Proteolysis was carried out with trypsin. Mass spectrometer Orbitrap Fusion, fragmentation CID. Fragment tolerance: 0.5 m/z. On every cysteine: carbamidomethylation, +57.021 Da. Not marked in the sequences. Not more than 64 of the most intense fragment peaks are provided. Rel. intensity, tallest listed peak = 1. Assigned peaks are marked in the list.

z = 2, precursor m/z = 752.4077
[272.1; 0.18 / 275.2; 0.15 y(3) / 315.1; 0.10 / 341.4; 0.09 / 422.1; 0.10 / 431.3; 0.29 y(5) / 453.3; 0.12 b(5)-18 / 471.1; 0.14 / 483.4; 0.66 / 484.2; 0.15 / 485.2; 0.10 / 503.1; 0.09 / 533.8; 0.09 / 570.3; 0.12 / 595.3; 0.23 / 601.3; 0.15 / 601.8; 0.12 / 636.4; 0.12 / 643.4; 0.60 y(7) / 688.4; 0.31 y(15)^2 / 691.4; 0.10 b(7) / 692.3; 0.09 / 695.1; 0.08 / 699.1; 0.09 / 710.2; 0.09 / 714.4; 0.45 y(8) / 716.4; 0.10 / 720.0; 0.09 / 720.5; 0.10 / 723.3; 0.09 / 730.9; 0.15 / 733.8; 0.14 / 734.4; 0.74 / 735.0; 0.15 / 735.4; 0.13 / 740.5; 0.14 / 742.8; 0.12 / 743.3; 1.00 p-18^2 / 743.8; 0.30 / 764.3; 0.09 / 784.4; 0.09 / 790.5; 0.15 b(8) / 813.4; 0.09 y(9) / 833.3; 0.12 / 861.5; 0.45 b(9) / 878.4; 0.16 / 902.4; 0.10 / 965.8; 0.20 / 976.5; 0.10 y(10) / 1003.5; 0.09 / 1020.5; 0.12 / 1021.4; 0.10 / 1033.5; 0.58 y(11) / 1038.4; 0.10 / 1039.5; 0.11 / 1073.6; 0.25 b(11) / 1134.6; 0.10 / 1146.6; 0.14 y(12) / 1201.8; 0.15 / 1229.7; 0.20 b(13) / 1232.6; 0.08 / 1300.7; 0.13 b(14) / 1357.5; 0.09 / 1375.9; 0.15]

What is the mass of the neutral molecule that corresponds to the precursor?
Computed: 1502.801 Da. Method: (m/z − 1.00728) × 2.

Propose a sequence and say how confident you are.
KGATIGYVAPDGVAGK (confident, 99%)

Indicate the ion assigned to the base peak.
m/z 743.3 is due to p-18^2, that is, the whole peptide after loss of water.